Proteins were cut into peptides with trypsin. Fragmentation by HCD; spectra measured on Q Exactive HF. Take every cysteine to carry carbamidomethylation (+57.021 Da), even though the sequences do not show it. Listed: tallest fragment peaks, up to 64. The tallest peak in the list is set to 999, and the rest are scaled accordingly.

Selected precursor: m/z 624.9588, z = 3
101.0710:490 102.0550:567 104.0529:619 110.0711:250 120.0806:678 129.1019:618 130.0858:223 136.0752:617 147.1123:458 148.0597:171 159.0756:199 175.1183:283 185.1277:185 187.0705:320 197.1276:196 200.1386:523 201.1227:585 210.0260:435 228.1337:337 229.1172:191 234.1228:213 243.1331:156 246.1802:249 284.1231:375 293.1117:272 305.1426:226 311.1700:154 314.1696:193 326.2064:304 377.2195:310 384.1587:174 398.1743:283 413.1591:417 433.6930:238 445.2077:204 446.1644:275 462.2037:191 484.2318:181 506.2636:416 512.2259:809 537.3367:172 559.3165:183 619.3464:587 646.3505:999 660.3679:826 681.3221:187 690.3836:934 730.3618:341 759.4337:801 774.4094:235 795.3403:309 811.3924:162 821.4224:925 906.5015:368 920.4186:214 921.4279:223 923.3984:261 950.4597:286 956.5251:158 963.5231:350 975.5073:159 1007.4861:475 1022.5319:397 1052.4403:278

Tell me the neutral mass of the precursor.
Neutral mass = 3 × (m/z − 1.00728) = 1871.855 Da.

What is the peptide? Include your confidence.
AGHM[Oxidation]VPADAGEMALEMVK (prob. 99%)

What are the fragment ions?
y6 = 690.3836, y7 = 821.4224, b5 = 512.2259, immonium M = 104.0529, y1-H2O = 129.1019, y5 = 619.3464, immonium E = 102.0550, a2 = 101.0710, y9 = 1007.4861, y1 = 147.1123, b4 = 413.1591, y4 = 506.2636, PAD internal = 284.1231, AD internal = 187.0705, y3 = 377.2195, b8 = 795.3403, y8 = 950.4597, b8++ = 398.1743, b11 = 1052.4403, b10 = 923.3984, immonium H = 110.0711, y2 = 246.1802, b9++ = 433.6930, b6++ = 305.1426, y1-NH3 = 130.0858, EMAL internal = 445.2077, AD-CO internal = 159.0756, VP internal = 197.1276, ALE internal = 314.1696, b10++ = 462.2037, y13++ = 681.3221, AL internal = 185.1277, a5 = 484.2318, LE internal = 243.1331
Probable second peptide in the scan: DGNGFISAAELR, 2+, precursor 625.31. Ions: y1 = 175.1183, y5 = 559.3165, y6 = 646.3505, y7 = 759.4337, y8 = 906.5015, y9 = 963.5231